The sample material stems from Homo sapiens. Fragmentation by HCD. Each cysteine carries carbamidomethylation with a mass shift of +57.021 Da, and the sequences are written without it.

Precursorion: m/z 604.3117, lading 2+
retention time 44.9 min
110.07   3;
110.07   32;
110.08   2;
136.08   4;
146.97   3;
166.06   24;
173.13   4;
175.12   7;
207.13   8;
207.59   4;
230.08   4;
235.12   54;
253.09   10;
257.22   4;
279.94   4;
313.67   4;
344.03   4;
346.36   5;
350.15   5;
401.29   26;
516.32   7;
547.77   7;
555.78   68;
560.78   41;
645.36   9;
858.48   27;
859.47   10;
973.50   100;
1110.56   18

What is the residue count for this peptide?
10 residues long.

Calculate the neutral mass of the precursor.
(m/z − 1.00728) × 2 = 1206.609 Da.

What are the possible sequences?
PHDNVEDLIR 99%

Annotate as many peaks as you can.
imm. H (110.07), y1 (175.12), a2 (207.13), internal-DN (230.08), b2 (235.12), internal-HD (253.09), b3 (350.15), y3 (401.29), y4 (516.32), y9++ (555.78), y5 (645.36), y7 (858.48), y8 (973.50), y9 (1110.56)

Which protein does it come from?
Ankyrin repeat and SOCS box protein 8 (ASB8, Q9H765), residues 33 to 42.

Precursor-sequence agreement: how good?
Theoretical m/z = 604.3069, thus error = +7.9 ppm.

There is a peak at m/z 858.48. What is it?
m/z 858.48 is identified as y7, representing the last 7 residues (NVEDLIR), charge 1+.